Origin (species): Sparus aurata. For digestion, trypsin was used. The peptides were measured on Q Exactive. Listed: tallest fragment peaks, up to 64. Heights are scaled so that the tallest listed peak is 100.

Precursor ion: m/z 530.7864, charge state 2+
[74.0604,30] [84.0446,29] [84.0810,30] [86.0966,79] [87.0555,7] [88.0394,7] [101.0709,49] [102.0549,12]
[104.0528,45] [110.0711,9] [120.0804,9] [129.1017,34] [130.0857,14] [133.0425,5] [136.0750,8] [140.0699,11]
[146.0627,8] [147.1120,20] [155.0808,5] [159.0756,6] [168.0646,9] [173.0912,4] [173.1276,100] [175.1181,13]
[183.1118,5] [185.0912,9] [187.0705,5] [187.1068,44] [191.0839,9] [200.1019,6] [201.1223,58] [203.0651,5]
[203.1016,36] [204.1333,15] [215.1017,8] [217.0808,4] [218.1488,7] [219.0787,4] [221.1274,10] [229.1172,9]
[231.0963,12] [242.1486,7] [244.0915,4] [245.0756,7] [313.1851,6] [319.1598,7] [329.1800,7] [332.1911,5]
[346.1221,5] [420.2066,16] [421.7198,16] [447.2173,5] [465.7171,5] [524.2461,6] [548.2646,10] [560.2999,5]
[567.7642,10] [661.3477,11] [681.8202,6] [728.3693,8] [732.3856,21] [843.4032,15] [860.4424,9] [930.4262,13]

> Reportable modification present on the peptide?
No, none to report.

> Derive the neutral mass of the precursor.
It comes to 1059.558 Da, via (m/z − 1.00728) × 2.

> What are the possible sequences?
SLQALQTDGK (prob. 99%)

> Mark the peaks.
y1 147.1120 | y2 204.1333 | y3 319.1598 | y4 420.2066 | y5 548.2646 | y6 661.3477 | y7 732.3856 | y8 860.4424 | b2 201.1223 | b3 329.1800 | y1-18 129.1017 | y1-17 130.0857 | y2-17 187.1068 | y8-18^2 421.7198 | b2-18 183.1118 | a2 173.1276 | int. QA 200.1019 | int. TD 217.0808 | int. LQ 242.1486 | int. LQA 313.1851 | immonium T 74.0604 | immonium Q-17 84.0446 | immonium K-17 84.0810 | immonium L/I 86.0966 | immonium D 88.0394 | immonium Q 101.0709
Probable co-eluting peptide: TEDLSDEDKLDNAK (3+), giving y2 218.1488 | b2 231.0963 | y3 332.1911 | b3 346.1221 | y4 447.2173 | y5 560.2999